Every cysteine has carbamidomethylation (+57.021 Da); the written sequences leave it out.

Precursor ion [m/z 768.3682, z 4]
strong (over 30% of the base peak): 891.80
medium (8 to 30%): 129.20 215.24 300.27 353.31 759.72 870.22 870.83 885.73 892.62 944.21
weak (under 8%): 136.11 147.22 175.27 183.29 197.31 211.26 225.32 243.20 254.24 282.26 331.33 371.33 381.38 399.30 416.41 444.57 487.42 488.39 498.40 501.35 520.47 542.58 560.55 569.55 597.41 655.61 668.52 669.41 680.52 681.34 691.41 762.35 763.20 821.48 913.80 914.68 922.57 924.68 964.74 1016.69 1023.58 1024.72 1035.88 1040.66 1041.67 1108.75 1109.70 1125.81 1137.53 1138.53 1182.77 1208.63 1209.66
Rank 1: ELGVPIVM[Oxidation]H[Oxidation]DYLTGGFTANTSLSHYCR
Est. probability: 0.55
Also possible: ELGVP[Oxidation]IVM[Oxidation]HDYLTGGFTANTSLSHYCR, 0.10
The site of the modification is ambiguous.
Neutral mass: 3069.444 Da
Assigned peaks (best match):
  891.80 y23^3+
  885.73 y23-18^3+
  215.24 a2
  300.27 b3
  922.57 y7
  243.20 b2
  399.30 b4
  381.38 b4-18
  136.11 imm Y
  1108.75 y19^2+
  1137.53 y9
  1023.58 y8
  175.27 y1
  282.26 b3-18
  498.40 y3
  1208.63 y10
  1138.53 y9 isotope
  1209.66 y10 isotope

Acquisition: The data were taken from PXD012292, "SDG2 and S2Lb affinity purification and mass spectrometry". The sample is from Arabidopsis thaliana. Experimental condition: material: seedlings; time: 10 days old. Enzyme: trypsin. Data acquired on Orbitrap Fusion. MS2 resolution: low (0.5 m/z tolerance).